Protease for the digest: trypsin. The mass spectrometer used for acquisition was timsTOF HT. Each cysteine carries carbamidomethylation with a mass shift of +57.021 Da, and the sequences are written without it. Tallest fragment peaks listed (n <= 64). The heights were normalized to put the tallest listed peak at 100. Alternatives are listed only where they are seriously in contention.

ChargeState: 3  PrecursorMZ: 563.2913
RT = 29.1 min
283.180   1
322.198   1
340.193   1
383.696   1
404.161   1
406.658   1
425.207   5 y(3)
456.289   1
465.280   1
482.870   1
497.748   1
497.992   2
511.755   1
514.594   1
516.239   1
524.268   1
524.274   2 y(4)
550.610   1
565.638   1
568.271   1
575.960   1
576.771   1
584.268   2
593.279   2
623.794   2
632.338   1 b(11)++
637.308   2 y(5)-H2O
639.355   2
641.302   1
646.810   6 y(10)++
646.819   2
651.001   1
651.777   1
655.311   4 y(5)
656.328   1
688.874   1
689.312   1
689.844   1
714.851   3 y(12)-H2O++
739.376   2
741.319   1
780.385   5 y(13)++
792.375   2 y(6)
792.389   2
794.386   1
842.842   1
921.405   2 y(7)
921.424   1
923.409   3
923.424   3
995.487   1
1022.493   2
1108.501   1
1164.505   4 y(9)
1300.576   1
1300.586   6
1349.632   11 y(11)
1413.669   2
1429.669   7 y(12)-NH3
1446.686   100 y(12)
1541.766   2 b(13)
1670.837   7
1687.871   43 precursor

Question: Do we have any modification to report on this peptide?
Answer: None to report.

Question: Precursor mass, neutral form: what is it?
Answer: It comes to 1686.852 Da, via (m/z − 1.00728) × 3.

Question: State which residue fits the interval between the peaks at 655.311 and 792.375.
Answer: A gap of 137.064 fits histidine (H), residue mass 137.059.

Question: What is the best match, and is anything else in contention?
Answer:
1. KLPGKGWEHMVYDK [secure]

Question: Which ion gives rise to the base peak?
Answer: The m/z 1446.686 peak is y(12), meaning the last 12 residues (PGKGWEHMVYDK), charge 1+.

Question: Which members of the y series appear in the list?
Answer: y3, y4, y5, y6, y7, y9, y10, y11, y12 and y13.